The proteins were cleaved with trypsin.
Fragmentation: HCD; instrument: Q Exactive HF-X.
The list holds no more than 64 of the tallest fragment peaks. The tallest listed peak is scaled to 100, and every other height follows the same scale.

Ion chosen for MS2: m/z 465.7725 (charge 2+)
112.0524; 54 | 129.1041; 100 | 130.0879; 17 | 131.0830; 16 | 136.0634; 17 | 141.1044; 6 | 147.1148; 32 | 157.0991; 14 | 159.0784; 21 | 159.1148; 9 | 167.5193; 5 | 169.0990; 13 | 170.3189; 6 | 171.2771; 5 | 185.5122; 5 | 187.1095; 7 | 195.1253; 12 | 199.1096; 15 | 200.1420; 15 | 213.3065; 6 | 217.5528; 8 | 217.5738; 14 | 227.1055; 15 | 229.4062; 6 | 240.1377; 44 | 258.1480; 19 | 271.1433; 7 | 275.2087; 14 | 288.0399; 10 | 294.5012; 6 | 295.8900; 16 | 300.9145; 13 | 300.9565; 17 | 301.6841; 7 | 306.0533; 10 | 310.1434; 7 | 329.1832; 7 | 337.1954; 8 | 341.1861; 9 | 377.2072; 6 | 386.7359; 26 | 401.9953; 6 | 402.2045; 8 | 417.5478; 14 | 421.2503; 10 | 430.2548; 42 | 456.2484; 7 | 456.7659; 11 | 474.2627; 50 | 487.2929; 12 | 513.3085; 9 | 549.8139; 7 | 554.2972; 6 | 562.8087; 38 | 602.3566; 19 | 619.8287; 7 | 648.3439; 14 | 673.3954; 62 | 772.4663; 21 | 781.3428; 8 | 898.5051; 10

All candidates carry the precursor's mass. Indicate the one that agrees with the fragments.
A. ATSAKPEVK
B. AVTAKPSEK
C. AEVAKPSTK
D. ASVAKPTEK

D
Series b and y, matched ions: 2 for A, 2 for B, 2 for C and 12 for D.

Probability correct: 99%
Matched peaks: 147.11 (y(1)); 377.21 (y(3)); 474.26 (y(4)); 602.36 (y(5)); 301.68 (y(5)²⁺); 673.40 (y(6)); 772.47 (y(7)); 386.74 (y(7)²⁺); 430.25 (y(8)²⁺); 159.08 (b(2)); 258.15 (b(3)); 329.18 (b(4)); 129.10 (y(1)-H2O); 130.09 (y(1)-NH3); 456.25 (y(4)-H2O); 421.25 (y(8)-H2O²⁺); 240.14 (b(3)-H2O); 131.08 (a(2)); 456.77 (precursor-H2O²⁺); 159.11 (internal-SV-CO); 169.10 (internal-SV-H2O); 187.11 (internal-SV); 199.11 (internal-PT); 200.14 (internal-AK)